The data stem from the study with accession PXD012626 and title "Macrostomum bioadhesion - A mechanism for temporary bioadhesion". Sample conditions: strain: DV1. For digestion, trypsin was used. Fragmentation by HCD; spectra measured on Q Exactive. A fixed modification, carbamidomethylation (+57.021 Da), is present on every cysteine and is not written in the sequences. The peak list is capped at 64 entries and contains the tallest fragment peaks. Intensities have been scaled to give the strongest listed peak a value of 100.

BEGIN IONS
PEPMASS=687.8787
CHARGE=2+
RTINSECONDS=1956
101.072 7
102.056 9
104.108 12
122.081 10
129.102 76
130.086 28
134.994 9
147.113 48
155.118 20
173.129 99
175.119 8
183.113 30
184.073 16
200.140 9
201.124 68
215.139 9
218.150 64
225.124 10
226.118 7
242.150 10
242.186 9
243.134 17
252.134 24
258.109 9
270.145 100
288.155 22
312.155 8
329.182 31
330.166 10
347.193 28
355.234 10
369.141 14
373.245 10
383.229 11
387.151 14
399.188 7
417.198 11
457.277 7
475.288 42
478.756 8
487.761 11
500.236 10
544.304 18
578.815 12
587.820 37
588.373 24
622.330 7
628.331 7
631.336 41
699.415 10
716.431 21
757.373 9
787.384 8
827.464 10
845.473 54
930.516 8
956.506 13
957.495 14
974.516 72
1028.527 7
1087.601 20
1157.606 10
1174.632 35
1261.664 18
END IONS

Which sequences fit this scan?
LSSLEEQLKEAK
How sure: 0.99
Lower-ranked matches: none close

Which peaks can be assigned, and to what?
270.145: b3-H2O, 173.129: a2, 129.102: y1-H2O, 974.516: y8, 201.124: b2, 218.150: y2, 845.473: y7, 147.113: y1, 475.288: y4, 631.336: y11++, 587.820: y10++, 1174.632: y10, 329.182: y3-H2O, 183.113: b2-H2O, 130.086: y1-NH3, 347.193: y3, 588.373: y5, 288.155: b3, 716.431: y6, 1087.601: y9, 1261.664: y11, 544.304: y9++, 243.134: int. LE, 369.141: int. EEQ-H2O, 957.495: y8-NH3, 387.151: int. EEQ, 956.506: y8-H2O, 578.815: y10-H2O++, 417.198: int. SSLE, 487.761: y8++, 383.229: b4-H2O, 1157.606: b10, 827.464: y7-H2O, 330.166: y3-NH3, 242.150: int. QL, 500.236: int. LEEQ, 225.124: int. LE-H2O, 102.056: imm. E, 242.186: int. LK, 258.109: int. EQ, 215.139: int. LE-CO, 200.140: y2-H2O, 787.384: b7, 478.756: y8-H2O++, 101.072: imm. Q, 622.330: y11-H2O++, 457.277: y4-H2O

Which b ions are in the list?
b2, b3, b7 and b10.